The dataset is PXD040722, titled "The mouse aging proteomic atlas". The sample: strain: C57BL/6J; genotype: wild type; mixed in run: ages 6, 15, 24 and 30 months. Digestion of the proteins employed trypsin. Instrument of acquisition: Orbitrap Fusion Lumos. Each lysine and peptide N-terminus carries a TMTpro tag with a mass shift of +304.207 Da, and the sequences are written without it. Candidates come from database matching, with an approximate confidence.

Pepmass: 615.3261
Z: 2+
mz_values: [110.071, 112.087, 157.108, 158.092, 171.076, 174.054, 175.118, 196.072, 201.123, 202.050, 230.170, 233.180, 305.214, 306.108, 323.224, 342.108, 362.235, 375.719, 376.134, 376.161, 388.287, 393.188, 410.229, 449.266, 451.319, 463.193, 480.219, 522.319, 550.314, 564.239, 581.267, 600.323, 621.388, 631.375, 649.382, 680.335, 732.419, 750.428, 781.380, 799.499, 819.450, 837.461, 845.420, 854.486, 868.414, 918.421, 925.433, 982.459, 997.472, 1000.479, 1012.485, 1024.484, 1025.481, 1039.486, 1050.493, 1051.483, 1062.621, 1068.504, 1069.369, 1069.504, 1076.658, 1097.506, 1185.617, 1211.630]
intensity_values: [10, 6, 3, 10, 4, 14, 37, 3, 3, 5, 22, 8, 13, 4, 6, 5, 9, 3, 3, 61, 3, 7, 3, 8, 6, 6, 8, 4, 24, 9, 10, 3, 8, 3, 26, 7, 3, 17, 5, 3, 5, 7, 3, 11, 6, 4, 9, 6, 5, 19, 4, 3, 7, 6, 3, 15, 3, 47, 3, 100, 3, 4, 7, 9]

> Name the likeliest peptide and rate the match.
GSTVTSW[+31.9898]R, 90%

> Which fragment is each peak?
imm R-NH3 (112.087) | y1-H2O (157.108) | y1-NH3 (158.092) | y1 (175.118) | whole tag (305.214) | b1 (362.235) | y2-NH3 (376.161) | y2 (393.188) | b2 (449.266) | y3-NH3 (463.193) | y3 (480.219) | a3 (522.319) | b3 (550.314) | y4-NH3 (564.239) | y4 (581.267) | a4 (621.388) | b4-H2O (631.375) | b4 (649.382) | y5 (680.335) | b5-H2O (732.419) | b5 (750.428) | y6 (781.380) | b6-H2O (819.450) | b6 (837.461) | y7 (868.414)

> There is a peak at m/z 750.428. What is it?
For m/z 750.428, the assignment is b5: the first 5 residues (GSTVT), charge 1+.

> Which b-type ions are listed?
b1, b2, b3, b4, b5 and b6.

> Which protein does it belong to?
LIM domain only 7 (Lmo7, A0AAQ4VMW3), residues 740 to 747.